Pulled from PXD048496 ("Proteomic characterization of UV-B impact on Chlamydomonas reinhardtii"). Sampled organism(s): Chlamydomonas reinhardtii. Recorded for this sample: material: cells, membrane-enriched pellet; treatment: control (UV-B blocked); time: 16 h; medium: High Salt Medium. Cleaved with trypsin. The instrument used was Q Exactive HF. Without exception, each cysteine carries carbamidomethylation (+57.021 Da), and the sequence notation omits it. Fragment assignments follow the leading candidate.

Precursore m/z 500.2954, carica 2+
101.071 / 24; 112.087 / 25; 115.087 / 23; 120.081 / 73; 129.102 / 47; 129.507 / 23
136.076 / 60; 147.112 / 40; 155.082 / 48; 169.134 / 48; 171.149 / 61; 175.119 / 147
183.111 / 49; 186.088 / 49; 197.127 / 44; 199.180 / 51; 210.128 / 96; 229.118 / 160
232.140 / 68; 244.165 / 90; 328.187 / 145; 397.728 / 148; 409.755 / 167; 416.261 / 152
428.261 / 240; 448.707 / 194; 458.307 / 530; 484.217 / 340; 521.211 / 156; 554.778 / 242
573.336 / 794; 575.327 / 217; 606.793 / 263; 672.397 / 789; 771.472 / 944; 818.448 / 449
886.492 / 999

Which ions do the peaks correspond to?
175.119 (y1); 232.140 (y2); 458.307 (y4); 573.336 (y5); 672.397 (y6); 771.472 (y7); 886.492 (y8); 229.118 (b2); 328.187 (b3); 112.087 (R-NH3 immonium)

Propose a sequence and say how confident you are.
LDVVDLIGR - 99%

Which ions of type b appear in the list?
b2 and b3.

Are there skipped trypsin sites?
No missed cleavages.

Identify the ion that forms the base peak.
The peak at m/z 886.492 is y8: the last 8 residues (DVVDLIGR), charge 1+.